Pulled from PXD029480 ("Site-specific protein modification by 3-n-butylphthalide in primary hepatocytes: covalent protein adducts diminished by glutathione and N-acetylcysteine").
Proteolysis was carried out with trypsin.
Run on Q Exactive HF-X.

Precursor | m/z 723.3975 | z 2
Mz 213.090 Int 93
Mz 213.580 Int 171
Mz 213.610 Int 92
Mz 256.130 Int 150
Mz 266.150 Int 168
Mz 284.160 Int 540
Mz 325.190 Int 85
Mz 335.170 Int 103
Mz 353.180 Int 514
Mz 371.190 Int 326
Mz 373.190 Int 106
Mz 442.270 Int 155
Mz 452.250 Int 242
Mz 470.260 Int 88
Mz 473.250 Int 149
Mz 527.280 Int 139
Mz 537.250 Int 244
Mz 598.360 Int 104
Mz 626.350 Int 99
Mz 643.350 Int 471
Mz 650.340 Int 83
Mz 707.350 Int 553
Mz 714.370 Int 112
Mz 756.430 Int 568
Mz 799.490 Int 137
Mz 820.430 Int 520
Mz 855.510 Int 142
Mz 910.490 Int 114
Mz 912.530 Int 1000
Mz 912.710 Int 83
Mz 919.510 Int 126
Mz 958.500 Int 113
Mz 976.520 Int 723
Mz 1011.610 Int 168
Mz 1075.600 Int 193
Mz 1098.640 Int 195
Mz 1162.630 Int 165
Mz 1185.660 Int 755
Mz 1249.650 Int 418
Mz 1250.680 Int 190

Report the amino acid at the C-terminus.
R, that is, arginine.

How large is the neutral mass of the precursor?
M = (m/z − 1.00728) × 2 = 1444.780 Da.

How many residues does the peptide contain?
15 residues.

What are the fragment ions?
537.250 y5, 650.340 y6 +L, 707.350 y7 +G, 820.430 y8 +L, 919.510 y9 +V, 976.520 y10 +G, 1075.600 y11 +V, 1162.630 y12 +S, 1249.650 y13 +S, 284.160 b3 +PVS, 371.190 b4 +S, 470.260 b5 +V, 527.280 b6 +G, 626.350 b7 +V, 643.350 y7-CH4SO, 756.430 y8-CH4SO, 912.530 y10-CH4SO, 958.500 y10-H2O, 1185.660 y13-CH4SO, 266.150 b3-H2O, 353.180 b4-H2O, 452.250 b5-H2O

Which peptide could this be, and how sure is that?
PVSSVGVLGLGTM[Oxidation]GR
Conf.: strong, 90%